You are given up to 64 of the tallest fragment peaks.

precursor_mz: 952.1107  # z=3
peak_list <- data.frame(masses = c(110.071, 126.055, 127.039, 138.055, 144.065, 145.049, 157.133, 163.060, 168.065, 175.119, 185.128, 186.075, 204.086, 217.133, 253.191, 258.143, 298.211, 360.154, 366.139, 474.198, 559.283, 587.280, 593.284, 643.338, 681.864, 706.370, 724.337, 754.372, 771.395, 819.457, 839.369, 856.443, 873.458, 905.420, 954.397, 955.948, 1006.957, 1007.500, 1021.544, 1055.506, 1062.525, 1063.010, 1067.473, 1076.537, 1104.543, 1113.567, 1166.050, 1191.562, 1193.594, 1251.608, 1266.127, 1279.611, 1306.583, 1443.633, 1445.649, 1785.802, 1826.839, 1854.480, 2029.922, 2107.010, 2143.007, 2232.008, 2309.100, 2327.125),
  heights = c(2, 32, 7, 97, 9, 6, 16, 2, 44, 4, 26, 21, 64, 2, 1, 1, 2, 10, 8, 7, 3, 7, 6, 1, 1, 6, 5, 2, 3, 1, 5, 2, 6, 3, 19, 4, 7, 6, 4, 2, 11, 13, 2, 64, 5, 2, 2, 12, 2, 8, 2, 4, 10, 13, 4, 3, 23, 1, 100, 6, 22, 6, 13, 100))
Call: ALLPFDNLHDDPC(cam)LLTN(HexNAc2Hex2)R - 90%
Elemental formula: C121H192N28O49S
Calculated mass: 2853.3114 Da
Mass error: -0.4 ppm
Intensity explained: 54%
Observed mass: 2853.310 Da
Order not fixed by the main ion series: A1-L2, P4-N7, L8-H9, P12-N17
Assignments: 175.119 y1, 873.458 y7, 1826.839 y15, 185.128 b2, 298.211 b3, 771.395 b7, 1021.544 b9, 905.420 y15-17^2, 754.372 b7-17, 157.133 a2, 138.055 ox HexNAc fragment, 144.065 ox HexNAc fragment, 168.065 ox HexNAc-2H2O, 186.075 ox HexNAc-H2O, 204.086 ox HexNAc, 366.139 ox HexHexNAc, 1062.525 Y0^2, 2327.125 Y1, 360.154 internal PFD, 474.198 internal PFDN, 587.280 internal PFDNL, 724.337 internal PFDNLH, 110.071 imm H

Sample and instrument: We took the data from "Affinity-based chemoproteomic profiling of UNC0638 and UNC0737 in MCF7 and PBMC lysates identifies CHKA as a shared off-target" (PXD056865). Sample origin: Homo sapiens. The sample: strain: peripheral blood mononuclear cells; material: whole cell lysate; extract: affinity pull-down on immobilised UNC0965 (biotinylated UNC0638). Proteins were subjected to digestion with trypsin. The data come from Q Exactive. Processing: isotope clusters collapsed and converted to charge 1; other peaks left as measured.